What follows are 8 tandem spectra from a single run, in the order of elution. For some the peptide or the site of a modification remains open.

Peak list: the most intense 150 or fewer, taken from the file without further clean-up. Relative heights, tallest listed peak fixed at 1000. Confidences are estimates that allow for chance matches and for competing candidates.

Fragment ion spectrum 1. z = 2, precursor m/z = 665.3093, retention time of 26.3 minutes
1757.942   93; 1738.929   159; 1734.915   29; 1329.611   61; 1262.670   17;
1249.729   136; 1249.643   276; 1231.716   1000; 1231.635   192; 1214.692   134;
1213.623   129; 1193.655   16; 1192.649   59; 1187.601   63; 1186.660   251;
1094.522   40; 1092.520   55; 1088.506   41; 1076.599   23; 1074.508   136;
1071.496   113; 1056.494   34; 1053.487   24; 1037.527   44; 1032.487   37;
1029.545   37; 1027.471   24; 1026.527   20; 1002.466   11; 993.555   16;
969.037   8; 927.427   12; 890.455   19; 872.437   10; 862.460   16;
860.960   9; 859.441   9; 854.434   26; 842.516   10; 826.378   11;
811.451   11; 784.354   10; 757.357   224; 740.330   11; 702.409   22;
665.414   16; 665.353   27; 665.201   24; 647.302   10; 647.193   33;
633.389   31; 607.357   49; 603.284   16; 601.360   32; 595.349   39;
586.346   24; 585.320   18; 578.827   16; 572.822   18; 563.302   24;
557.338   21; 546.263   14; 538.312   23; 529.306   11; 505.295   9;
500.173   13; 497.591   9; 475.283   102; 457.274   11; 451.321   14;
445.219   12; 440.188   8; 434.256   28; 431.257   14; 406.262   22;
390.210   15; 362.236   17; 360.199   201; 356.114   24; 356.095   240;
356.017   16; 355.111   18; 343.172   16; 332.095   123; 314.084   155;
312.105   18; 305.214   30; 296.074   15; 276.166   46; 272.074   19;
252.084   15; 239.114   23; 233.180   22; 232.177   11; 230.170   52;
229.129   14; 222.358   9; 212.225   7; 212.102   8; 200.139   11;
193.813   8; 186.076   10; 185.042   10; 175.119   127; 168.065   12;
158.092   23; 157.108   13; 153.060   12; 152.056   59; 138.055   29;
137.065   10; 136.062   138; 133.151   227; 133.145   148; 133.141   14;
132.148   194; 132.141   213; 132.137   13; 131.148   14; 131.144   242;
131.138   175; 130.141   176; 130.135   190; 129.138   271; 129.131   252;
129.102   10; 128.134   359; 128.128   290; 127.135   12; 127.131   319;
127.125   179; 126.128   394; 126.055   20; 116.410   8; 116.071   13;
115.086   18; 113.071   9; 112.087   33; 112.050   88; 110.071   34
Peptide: (+304.21)-TS(+79.97)PGGADGGAR [0.90]
Mods: a TMTpro tag on the N-terminus and phosphorylation on S2; Chemical formula: C44[13C]7H86N15[15N]2O22P; Mass error: -0.5 ppm; Backbone bonds with an ion: 6 of 10; Neutral mass: 1328.604 Da
Ions assigned:
175.119  y1 +R
360.199  y4 +GGA
546.263  y6 +AD
603.284  y7 +G
757.357  y9 +PG
406.262  b1 +(+304.21)-T
784.354  b5
157.108  y1-H2O
158.092  y1-NH3
229.129  y2-NH3
343.172  y4-NH3
740.330  y9-NH3
826.378  y10-H3PO4
475.283  b2-H3PO4
872.437  b7-H3PO4
1329.611  prec
112.087  imm R-NH3
305.214  cleaved tag
126.128  tag reporter
127.125  tag reporter
127.131  tag reporter
127.135  tag reporter
128.128  tag reporter
128.134  tag reporter
129.131  tag reporter
129.138  tag reporter
130.135  tag reporter
130.141  tag reporter
131.138  tag reporter
131.144  tag reporter
131.148  tag reporter
132.137  tag reporter
132.141  tag reporter
132.148  tag reporter
133.141  tag reporter
133.145  tag reporter
133.151  tag reporter

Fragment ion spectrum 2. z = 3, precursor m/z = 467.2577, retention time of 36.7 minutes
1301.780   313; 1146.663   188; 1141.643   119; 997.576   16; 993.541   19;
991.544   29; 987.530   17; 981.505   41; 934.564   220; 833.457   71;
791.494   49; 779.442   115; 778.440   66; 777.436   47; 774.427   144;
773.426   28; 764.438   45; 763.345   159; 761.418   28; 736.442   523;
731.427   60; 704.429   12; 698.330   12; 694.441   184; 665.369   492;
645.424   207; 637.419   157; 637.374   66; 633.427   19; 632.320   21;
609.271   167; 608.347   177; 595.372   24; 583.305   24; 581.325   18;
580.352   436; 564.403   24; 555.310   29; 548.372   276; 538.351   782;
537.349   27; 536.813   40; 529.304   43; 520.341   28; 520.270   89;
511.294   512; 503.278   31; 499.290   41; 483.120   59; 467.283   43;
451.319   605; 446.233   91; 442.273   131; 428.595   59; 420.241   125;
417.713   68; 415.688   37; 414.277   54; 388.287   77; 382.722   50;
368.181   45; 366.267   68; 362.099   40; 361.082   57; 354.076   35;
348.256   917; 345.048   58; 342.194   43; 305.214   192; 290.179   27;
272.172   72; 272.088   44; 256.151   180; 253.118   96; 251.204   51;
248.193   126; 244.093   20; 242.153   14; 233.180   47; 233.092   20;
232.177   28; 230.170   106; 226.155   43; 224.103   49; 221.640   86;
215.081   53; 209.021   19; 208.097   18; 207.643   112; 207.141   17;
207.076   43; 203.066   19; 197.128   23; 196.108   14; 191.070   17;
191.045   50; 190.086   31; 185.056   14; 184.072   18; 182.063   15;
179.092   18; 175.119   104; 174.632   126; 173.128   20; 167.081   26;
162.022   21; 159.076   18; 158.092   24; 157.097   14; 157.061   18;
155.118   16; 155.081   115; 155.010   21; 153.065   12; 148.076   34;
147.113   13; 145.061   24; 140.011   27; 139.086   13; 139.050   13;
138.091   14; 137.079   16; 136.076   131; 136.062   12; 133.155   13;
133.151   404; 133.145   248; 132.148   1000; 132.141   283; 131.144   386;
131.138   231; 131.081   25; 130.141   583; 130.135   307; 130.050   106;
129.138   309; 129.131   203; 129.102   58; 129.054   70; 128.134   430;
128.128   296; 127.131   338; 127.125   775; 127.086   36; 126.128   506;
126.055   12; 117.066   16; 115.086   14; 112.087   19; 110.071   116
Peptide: (+304.21)-HS(+79.97)PGVSK(+304.21) [0.99]
Mods: a TMTpro tag on the N-terminus, phosphorylation on S2 and a TMTpro tag on K7; Chemical formula: C46[13C]14H101N12[15N]4O19P; Mass error: -0.3 ppm; Backbone bonds with an ion: 6 of 6; Neutral mass: 1398.751 Da
Ions assigned:
451.319  y1 +K(+304.21)
538.351  y2 +S
637.419  y3 +V
694.441  y4 +G
791.494  y5 +P
442.273  b1 +(+304.21)-H
221.640  b1 2+
609.271  b2 +S(+79.97)
763.345  b4 +PG
520.341  y2-H2O
511.294  b2-H3PO4
256.151  b2-H3PO4 2+
608.347  b3-H3PO4
665.369  b4-H3PO4
764.438  b5-H3PO4
382.722  b5-H3PO4 2+
414.277  a1
110.071  imm H
305.214  cleaved tag
126.128  tag reporter
127.125  tag reporter
127.131  tag reporter
128.128  tag reporter
128.134  tag reporter
129.131  tag reporter
129.138  tag reporter
130.135  tag reporter
130.141  tag reporter
131.138  tag reporter
131.144  tag reporter
132.141  tag reporter
132.148  tag reporter
133.145  tag reporter
133.151  tag reporter
133.155  tag reporter

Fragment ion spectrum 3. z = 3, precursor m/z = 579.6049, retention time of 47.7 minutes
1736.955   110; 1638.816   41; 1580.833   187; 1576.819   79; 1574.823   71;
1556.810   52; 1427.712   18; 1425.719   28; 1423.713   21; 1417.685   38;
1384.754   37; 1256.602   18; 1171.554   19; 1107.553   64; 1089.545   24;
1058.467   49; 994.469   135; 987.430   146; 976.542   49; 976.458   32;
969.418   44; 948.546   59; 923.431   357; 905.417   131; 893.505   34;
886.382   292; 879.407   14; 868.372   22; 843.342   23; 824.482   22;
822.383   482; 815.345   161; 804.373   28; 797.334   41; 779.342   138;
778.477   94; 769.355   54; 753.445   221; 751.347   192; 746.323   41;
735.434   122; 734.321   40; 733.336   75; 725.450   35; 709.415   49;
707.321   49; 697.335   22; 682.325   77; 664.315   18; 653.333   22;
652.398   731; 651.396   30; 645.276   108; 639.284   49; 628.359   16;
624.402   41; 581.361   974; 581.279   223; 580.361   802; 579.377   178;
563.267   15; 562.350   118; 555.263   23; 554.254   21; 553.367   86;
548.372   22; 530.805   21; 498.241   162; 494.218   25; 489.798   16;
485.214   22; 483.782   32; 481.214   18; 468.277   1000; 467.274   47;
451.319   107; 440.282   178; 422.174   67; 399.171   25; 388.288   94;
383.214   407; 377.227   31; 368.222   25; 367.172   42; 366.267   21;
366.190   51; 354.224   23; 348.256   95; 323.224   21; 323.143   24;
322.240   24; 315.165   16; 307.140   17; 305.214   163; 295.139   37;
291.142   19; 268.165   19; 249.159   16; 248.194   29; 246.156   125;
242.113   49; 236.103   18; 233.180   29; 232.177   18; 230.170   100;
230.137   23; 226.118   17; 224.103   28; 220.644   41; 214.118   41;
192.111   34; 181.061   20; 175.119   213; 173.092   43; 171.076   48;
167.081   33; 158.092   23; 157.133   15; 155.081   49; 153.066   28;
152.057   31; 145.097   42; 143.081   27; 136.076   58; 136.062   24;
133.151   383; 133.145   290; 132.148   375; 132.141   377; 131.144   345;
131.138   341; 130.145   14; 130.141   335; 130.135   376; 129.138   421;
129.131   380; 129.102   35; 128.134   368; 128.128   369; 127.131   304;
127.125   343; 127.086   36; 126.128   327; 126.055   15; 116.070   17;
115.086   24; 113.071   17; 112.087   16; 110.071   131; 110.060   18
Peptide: (+304.21)-YLATAS(+79.97)TM(+15.99)DHAR [0.98]
Mods: a TMTpro tag on the N-terminus, phosphorylation on S6 and oxidation on M8; Chemical formula: C64[13C]7H115N18[15N]2O26PS; Mass error: +0.2 ppm; Backbone bonds with an ion: 11 of 11; Neutral mass: 1735.793 Da
Ions assigned:
175.119  y1 +R
246.156  y2 +A
383.214  y3 +H
192.111  y3 2+
498.241  y4 +D
645.276  y5 +M(+15.99)
323.143  y5 2+
746.323  y6 +T
468.277  b1 +(+304.21)-Y
581.361  b2 +L
652.398  b3 +A
753.445  b4 +T
824.482  b5 +A
158.092  y1-NH3
366.190  y3-NH3
481.214  y4-NH3
581.279  y5-CH4SO
291.142  y5-CH4SO 2+
682.325  y6-CH4SO
815.345  y7-H3PO4
886.382  y8-H3PO4
987.430  y9-H3PO4
494.218  y9-H3PO4 2+
1058.467  y10-H3PO4
1171.554  y11-H3PO4
735.434  b4-H2O
893.505  b6-H3PO4
1256.602  b9-H3PO4
697.335  b10-H3PO4 2+
440.282  a1
553.367  a2
624.402  a3
725.450  a4
145.097  int. AT-CO
155.081  int. AT-H2O
173.092  int. AT
110.071  imm H
112.087  imm R-NH3
136.076  imm Y
305.214  cleaved tag
126.128  tag reporter
127.125  tag reporter
127.131  tag reporter
128.128  tag reporter
128.134  tag reporter
129.131  tag reporter
129.138  tag reporter
130.135  tag reporter
130.141  tag reporter
130.145  tag reporter
131.138  tag reporter
131.144  tag reporter
132.141  tag reporter
132.148  tag reporter
133.145  tag reporter
133.151  tag reporter

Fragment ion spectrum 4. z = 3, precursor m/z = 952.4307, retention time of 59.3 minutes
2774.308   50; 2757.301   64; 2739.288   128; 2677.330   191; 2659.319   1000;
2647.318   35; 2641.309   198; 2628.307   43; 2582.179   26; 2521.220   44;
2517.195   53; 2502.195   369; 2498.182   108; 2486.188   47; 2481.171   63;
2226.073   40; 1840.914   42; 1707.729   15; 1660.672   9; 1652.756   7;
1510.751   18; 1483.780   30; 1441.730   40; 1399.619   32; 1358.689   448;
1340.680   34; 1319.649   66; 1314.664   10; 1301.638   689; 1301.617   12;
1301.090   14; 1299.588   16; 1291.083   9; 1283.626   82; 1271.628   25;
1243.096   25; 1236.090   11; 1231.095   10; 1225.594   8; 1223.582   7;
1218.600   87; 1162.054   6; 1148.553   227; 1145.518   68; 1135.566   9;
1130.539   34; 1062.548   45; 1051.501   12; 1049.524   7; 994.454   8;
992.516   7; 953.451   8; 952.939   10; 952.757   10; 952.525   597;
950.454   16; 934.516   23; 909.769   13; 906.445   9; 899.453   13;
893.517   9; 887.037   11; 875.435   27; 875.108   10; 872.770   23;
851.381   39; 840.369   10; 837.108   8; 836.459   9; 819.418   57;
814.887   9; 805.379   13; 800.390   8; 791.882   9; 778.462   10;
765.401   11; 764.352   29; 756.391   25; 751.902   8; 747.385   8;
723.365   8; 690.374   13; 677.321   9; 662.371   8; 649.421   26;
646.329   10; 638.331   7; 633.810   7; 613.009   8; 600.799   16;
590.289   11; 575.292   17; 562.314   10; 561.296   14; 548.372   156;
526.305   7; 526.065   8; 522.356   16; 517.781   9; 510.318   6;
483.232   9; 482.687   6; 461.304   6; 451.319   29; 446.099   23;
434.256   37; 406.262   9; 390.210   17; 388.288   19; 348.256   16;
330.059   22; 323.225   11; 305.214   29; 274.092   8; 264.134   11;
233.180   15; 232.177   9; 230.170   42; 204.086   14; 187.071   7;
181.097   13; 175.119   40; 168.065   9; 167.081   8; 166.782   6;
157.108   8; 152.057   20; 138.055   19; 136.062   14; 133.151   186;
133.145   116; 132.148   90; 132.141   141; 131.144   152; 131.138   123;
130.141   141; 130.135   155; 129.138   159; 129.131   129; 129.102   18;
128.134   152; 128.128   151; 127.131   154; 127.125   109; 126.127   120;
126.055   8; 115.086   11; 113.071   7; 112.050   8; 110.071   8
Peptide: (+304.21)-EQGAESRSS(+79.97)T(+79.97)PLPTVSSSAENTR [0.85] / (+304.21)-EQGAESRS(+79.97)ST(+79.97)PLPTVSSSAENTR [0.10]
Localization is not certain.
Mods: a TMTpro tag on the N-terminus, phosphorylation on S9 and phosphorylation on T10; Chemical formula: C103[13C]7H186N32[15N]2O50P2; Mass error: -0.2 ppm; Backbone bonds with an ion: 17 of 22; Neutral mass: 2854.270 Da
Ions assigned (best match):
175.119  y1 +R
390.210  y3 +NT
590.289  y5 +AE
677.321  y6 +S
764.352  y7 +S
851.381  y8 +S
950.454  y9 +V
1051.501  y10 +T
1148.553  y11 +P
1358.689  y13 +PL
434.256  b1 +(+304.21)-E
562.314  b2 +Q
690.374  b4 +GA
819.418  b5 +E
906.445  b6 +S
1062.548  b7 +R
575.292  b8 2+ +S
1707.729  b12
157.108  y1-H2O
1130.539  y11-H2O
1340.680  y13-H2O
1441.730  y14-H3PO4
1218.600  b9-H3PO4
1399.619  b10-H3PO4
805.379  b12-H3PO4 2+
406.262  a1
305.214  cleaved tag
126.127  tag reporter
127.125  tag reporter
127.131  tag reporter
128.128  tag reporter
128.134  tag reporter
129.131  tag reporter
129.138  tag reporter
130.135  tag reporter
130.141  tag reporter
131.138  tag reporter
131.144  tag reporter
132.141  tag reporter
132.148  tag reporter
133.145  tag reporter
133.151  tag reporter

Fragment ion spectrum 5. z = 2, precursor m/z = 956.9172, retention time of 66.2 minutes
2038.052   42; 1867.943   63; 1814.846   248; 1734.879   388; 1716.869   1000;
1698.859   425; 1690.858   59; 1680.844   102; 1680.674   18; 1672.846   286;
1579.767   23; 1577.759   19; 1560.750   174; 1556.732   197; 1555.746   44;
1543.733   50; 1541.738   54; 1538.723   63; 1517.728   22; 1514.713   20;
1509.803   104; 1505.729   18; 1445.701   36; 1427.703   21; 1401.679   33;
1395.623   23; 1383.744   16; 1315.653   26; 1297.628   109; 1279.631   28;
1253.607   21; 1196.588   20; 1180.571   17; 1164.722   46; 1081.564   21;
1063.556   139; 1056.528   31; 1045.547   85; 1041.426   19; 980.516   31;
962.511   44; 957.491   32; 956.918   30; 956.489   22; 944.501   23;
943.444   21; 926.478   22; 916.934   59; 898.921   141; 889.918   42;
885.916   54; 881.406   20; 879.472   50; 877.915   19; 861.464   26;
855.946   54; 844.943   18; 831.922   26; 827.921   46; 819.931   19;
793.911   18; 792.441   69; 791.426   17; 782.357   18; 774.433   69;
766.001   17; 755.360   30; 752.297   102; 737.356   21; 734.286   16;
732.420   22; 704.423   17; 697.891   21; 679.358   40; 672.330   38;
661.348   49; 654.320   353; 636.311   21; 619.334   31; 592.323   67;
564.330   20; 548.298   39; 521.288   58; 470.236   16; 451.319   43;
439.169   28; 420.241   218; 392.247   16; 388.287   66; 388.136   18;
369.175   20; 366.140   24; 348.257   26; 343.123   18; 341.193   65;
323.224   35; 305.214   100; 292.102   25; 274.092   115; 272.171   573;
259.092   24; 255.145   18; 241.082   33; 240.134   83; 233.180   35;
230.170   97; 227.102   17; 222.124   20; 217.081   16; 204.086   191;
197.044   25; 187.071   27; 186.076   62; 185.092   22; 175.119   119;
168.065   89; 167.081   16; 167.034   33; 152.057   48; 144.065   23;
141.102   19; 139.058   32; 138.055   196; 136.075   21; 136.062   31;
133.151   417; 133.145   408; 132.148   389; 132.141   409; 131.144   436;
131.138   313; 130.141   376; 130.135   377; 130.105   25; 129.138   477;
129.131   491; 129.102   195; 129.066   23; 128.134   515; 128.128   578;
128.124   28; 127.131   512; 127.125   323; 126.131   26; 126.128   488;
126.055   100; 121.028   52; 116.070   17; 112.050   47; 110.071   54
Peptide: (+304.21)-DTASLSTT(+79.97)PSES(+79.97)PR [0.75] / (+304.21)-DTASLST(+79.97)TPSES(+79.97)PR [0.10] / (+304.21)-DTAS(+79.97)LSTTPSES(+79.97)PR [0.05]
Localization is not certain.
Neutral mass: 1911.820 Da
Ions assigned (best match):
175.119  y1 +R
272.171  y2 +P
439.169  y3 +S(+79.97)
752.297  y6 +PSE
420.241  b1 +(+304.21)-D
521.288  b2 +T
592.323  b3 +A
679.358  b4 +S
792.441  b5 +L
879.472  b6 +S
980.516  b7 +T
255.145  y2-NH3
341.193  y3-H3PO4
470.236  y4-H3PO4
654.320  y6-H3PO4
734.286  y6-H2O
1395.623  y13-H3PO4
661.348  b4-H2O
774.433  b5-H2O
861.464  b6-H2O
962.511  b7-H2O
1063.556  b8-H3PO4
392.247  a1
564.330  a3
956.918  prec 2+
305.214  cleaved tag
126.128  tag reporter
126.131  tag reporter
127.125  tag reporter
127.131  tag reporter
128.124  tag reporter
128.128  tag reporter
128.134  tag reporter
129.131  tag reporter
129.138  tag reporter
130.135  tag reporter
130.141  tag reporter
131.138  tag reporter
131.144  tag reporter
132.141  tag reporter
132.148  tag reporter
133.145  tag reporter
133.151  tag reporter

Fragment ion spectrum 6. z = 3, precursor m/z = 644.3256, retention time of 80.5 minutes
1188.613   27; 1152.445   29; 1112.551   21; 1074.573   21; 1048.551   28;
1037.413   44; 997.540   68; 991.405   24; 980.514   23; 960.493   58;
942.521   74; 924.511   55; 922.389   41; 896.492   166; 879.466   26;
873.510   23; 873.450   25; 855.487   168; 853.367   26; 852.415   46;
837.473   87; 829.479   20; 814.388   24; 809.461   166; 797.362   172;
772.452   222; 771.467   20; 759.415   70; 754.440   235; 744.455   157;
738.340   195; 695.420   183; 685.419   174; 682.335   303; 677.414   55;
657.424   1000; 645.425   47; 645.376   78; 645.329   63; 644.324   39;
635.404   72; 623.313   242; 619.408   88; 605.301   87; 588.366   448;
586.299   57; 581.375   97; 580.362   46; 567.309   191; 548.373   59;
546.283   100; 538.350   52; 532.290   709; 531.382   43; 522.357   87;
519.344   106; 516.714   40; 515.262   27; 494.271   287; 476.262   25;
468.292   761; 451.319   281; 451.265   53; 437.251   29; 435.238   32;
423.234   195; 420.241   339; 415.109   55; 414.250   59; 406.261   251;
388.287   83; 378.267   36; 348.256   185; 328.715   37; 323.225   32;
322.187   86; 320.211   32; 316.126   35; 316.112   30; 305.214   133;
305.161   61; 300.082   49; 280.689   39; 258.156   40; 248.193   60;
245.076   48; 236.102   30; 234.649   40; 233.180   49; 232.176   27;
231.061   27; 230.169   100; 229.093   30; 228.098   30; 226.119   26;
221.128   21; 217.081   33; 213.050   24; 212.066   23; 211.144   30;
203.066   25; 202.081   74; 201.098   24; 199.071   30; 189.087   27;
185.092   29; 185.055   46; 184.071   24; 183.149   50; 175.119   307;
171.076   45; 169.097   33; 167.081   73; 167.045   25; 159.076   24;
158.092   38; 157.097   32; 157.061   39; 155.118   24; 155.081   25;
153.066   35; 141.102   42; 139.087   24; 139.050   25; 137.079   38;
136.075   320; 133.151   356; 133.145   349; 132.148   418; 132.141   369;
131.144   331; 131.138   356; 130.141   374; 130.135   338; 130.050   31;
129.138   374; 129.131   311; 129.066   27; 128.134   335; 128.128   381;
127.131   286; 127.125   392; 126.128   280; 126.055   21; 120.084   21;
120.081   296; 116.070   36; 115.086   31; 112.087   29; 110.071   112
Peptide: (+304.21)-TIS(+79.97)PSTSNNIPLM(+15.99)R [0.99]
Mods: a TMTpro tag on the N-terminus, phosphorylation on S3 and oxidation on M13; Chemical formula: C72[13C]7H137N20[15N]2O29PS; Mass error: -0.3 ppm; Backbone bonds with an ion: 8 of 13; Neutral mass: 1929.955 Da
Ions assigned:
175.119  y1 +R
435.238  y3 +LM(+15.99)
532.290  y4 +P
759.415  y6 +NI
960.493  y8 +SN
623.313  y11 2+ +PST
406.261  b1 +(+304.21)-T
519.344  b2 +I
158.092  y1-NH3
258.156  y2-CH4SO
153.066  y2-NH3 2+
468.292  y4-CH4SO
515.262  y4-NH3
581.375  y5-CH4SO
695.420  y6-CH4SO
809.461  y7-CH4SO
896.492  y8-CH4SO
997.540  y9-CH4SO
588.366  b3-H3PO4
685.419  b4-H3PO4
772.452  b5-H3PO4
852.415  b5-H2O
1074.573  b8-H3PO4
1188.613  b9-H3PO4
378.267  a1
644.324  prec 3+
316.126  int. SNN
112.087  imm R-NH3
305.214  cleaved tag
126.128  tag reporter
127.125  tag reporter
127.131  tag reporter
128.128  tag reporter
128.134  tag reporter
129.131  tag reporter
129.138  tag reporter
130.135  tag reporter
130.141  tag reporter
131.138  tag reporter
131.144  tag reporter
132.141  tag reporter
132.148  tag reporter
133.145  tag reporter
133.151  tag reporter

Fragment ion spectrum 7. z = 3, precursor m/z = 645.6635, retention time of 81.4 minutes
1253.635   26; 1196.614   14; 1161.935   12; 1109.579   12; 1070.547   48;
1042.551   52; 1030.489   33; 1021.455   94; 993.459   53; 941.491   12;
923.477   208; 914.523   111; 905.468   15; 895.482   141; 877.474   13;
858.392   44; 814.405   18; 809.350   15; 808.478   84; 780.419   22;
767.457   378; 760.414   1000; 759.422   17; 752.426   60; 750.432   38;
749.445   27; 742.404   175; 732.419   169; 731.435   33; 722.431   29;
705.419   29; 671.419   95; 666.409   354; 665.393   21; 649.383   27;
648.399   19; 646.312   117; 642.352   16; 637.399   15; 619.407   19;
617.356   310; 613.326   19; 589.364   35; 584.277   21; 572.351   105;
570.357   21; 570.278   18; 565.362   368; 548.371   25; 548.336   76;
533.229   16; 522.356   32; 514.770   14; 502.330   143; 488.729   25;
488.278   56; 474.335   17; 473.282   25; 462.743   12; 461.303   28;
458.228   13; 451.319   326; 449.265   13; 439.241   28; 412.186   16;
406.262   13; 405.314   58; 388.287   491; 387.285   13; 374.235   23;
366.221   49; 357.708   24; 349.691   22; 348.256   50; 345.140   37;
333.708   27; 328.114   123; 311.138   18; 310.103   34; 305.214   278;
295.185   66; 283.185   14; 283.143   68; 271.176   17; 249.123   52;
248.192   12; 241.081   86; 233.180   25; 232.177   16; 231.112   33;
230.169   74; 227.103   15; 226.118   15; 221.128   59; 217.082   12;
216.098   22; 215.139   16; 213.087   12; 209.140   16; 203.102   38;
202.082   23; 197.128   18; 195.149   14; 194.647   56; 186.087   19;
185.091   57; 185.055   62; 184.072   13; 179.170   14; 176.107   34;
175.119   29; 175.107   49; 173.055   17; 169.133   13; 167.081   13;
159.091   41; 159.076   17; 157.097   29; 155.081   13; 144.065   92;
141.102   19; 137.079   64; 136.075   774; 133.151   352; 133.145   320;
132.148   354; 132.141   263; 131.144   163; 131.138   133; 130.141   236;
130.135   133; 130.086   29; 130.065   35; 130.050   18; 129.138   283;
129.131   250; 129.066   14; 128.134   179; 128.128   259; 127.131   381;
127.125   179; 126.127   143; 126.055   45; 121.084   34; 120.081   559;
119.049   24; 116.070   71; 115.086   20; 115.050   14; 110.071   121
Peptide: (+42.01)-TDS(+79.97)K(+304.21)YFTTNK(+304.21) [0.90] / (+42.01)-T(+79.97)DSK(+304.21)YFTTNK(+304.21) [0.05]
Localization is not certain.
Mods: acetylation on the N-terminus, phosphorylation on S3, a TMTpro tag on K4 and a TMTpro tag on K10; Chemical formula: C71[13C]14H134N15[15N]4O29P; Mass error: +0.2 ppm; Backbone bonds with an ion: 7 of 9; Neutral mass: 1933.969 Da
Ions assigned (best match):
451.319  y1 +K(+304.21)
565.362  y2 +N
283.185  y2 2+
666.409  y3 +T
333.708  y3 2+
767.457  y4 +T
914.523  y5 +F
144.065  b1 +(+42.01)-T
858.392  b4 +DS(+79.97)K(+304.21)
1021.455  b5 +Y
548.336  y2-NH3
648.399  y3-H2O
649.383  y3-NH3
749.445  y4-H2O
750.432  y4-NH3
241.081  b2-H2O
328.114  b3-H3PO4
760.414  b4-H3PO4
923.477  b5-H3PO4
1070.547  b6-H3PO4
116.070  a1
993.459  a5
175.107  int. TT-CO
185.091  int. TT-H2O
203.102  int. TT
216.098  int. TN
221.128  int. FT-CO
231.112  int. FT-H2O
249.123  int. FT
283.143  int. YF-CO
311.138  int. YF
412.186  int. YFT
120.081  imm F
136.075  imm Y
305.214  cleaved tag
126.127  tag reporter
127.125  tag reporter
127.131  tag reporter
128.128  tag reporter
128.134  tag reporter
129.131  tag reporter
129.138  tag reporter
130.135  tag reporter
130.141  tag reporter
131.138  tag reporter
131.144  tag reporter
132.141  tag reporter
132.148  tag reporter
133.145  tag reporter
133.151  tag reporter
121.084  imm F 13C
137.079  imm Y 13C

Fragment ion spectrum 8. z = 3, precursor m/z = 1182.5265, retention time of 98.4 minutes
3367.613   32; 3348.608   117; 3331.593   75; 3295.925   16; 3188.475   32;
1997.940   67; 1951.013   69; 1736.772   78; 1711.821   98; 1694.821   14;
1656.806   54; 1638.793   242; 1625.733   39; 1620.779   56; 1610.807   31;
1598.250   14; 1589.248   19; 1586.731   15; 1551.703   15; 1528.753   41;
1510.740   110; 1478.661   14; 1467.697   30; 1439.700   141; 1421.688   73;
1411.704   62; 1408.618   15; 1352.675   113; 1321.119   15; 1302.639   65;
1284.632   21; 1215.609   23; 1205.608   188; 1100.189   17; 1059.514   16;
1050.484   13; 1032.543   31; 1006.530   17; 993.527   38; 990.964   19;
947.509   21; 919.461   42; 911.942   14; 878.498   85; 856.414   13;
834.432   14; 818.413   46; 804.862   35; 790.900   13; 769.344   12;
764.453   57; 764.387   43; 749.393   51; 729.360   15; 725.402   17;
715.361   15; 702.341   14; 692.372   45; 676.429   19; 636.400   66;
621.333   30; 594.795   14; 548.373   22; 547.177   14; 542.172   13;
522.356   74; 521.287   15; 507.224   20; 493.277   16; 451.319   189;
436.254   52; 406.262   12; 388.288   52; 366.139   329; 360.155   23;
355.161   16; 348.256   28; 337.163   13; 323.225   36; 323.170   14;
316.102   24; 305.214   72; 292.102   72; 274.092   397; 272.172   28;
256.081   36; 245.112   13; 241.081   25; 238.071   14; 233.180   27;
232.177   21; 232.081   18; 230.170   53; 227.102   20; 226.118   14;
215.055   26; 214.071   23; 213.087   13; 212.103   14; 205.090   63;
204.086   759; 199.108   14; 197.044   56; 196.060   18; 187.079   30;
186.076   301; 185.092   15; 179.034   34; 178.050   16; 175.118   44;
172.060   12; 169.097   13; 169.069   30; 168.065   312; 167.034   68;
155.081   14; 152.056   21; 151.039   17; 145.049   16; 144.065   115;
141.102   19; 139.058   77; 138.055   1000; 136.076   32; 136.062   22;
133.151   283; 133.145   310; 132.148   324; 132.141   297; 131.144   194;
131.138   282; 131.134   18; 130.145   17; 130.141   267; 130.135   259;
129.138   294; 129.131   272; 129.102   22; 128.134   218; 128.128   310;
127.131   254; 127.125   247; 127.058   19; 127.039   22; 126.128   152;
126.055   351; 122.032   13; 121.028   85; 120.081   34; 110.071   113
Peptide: (+304.21)-MGQAGS(+79.97)TISNS(+79.97)HAQPFDFPDDNQNAK(+304.21) [0.40] / (+304.21)-MGQAGS(+79.97)TIS(+79.97)NSHAQPFDFPDDNQNAK(+304.21) [0.30] / (+304.21)-MGQAGST(+79.97)ISNS(+79.97)HAQPFDFPDDNQNAK(+304.21) [0.10] / (+304.21)-MGQAGST(+79.97)IS(+79.97)NSHAQPFDFPDDNQNAK(+304.21) [0.05]
Localization is not certain.
Neutral mass: 3544.558 Da
Ions assigned (best match):
451.319  y1 +K(+304.21)
522.356  y2 +A
636.400  y3 +N
764.453  y4 +Q
878.498  y5 +N
993.527  y6 +D
1205.608  y8 +PD
1352.675  y9 +F
1467.697  y10 +D
1711.821  y12 +PF
856.414  y12 2+
436.254  b1 +(+304.21)-M
493.277  b2 +G
621.333  b3 +Q
692.372  b4 +A
749.393  b5 +G
594.795  y8-NH3 2+
818.413  b6-H3PO4
919.461  b7-H3PO4
1032.543  b8-H3PO4
769.344  b12-H3PO4 2+
804.862  b13-H3PO4 2+
1736.772  b14-H3PO4
337.163  int. HAQ
360.155  int. PFD
507.224  int. PFDF
110.071  imm H
120.081  imm F
305.214  cleaved tag
126.128  tag reporter
127.125  tag reporter
127.131  tag reporter
128.128  tag reporter
128.134  tag reporter
129.131  tag reporter
129.138  tag reporter
130.135  tag reporter
130.141  tag reporter
130.145  tag reporter
131.134  tag reporter
131.138  tag reporter
131.144  tag reporter
132.141  tag reporter
132.148  tag reporter
133.145  tag reporter
133.151  tag reporter

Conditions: The sample comes from Rattus norvegicus. The sample: material: hippocampus; time: aged (70 weeks old at start); extract: phosphopeptide enrichment; tmt mix: ethanol gavage and water gavage rats; fraction: 11. The protease here was trypsin. These spectra were measured on Q Exactive HF.